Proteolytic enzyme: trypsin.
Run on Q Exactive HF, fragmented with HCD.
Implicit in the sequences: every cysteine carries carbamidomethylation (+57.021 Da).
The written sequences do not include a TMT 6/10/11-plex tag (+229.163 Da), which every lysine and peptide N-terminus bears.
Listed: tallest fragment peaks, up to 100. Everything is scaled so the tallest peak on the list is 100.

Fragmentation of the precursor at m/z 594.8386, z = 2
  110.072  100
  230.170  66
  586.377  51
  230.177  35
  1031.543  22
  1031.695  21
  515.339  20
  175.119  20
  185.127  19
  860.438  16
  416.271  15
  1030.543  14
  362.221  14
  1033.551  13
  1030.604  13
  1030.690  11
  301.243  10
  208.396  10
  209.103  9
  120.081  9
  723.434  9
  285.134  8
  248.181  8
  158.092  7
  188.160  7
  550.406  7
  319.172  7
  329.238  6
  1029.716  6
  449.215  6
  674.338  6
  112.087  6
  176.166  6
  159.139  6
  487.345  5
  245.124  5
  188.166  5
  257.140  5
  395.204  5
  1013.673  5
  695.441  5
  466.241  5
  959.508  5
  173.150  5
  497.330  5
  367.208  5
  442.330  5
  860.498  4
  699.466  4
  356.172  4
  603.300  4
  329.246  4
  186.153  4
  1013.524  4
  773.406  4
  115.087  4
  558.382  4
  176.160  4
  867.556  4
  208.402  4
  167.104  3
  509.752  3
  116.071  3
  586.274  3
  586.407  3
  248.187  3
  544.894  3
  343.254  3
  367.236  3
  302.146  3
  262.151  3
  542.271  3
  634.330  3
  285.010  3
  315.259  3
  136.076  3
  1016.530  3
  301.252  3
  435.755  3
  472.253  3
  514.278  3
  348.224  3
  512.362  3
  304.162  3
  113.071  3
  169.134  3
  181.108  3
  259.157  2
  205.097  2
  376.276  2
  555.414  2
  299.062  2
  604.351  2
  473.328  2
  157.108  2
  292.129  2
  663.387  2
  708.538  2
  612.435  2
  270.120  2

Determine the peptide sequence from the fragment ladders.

From precursor m/z 594.8386 and charge 2+, the neutral mass comes to 1187.663 Da.

y fragments, read from the C-terminus, starting with one water and one proton (19.018):
y1 175.119: +156.101 = R
y2 262.151: +87.032 = S
y3 319.172: +57.021 = G
y4 466.241: +147.069 = F
y5 603.300: +137.059 = H
y6 674.338: +71.038 = A
y7 773.406: +99.068 = V
y8 860.438: +87.032 = S
Last y ion to whole peptide (MH+): 328.23 = V with the terminal +229.16

b series, reading in from the N-terminus, initial value a proton (1.007):
b1 329.238: +328.231 = V with the terminal +229.16
b2 416.271: +87.033 = S
b3 515.339: +99.068 = V
b4 586.377: +71.038 = A
b5 723.434: +137.057 = H

Matched to VSVAHFGSR, 1187.661 Da calc.

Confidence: 0.99
Explained peaks: 110.072 is immonium H, 112.087 is immonium R-17, 120.081 is immonium F, 157.108 is y1-18, 158.092 is y1-17, 175.119 is y1, 181.108 is int(AH-28), 205.097 is int(FG), 209.103 is int(AH), 230.170 is cleaved tag, 245.124 is y2-17, 257.140 is int(HF-28), 262.151 is y2, 285.134 is int(HF), 292.129 is int(FGS), 301.243 is a1, 302.146 is y3-17, 319.172 is y3, 329.238 is b1, 356.172 is int(AHF), 362.221 is b5^2, 395.204 is int(SVAH), 416.271 is b2, 435.755 is b6^2, 449.215 is y4-17, 466.241 is y4, 487.345 is a3, 497.330 is b3-18, 515.339 is b3, 558.382 is a4, 586.274 is y5-17, 586.377 is b4, 603.300 is y5, 674.338 is y6, 695.441 is a5, 723.434 is b5, 773.406 is y7, 860.438 is y8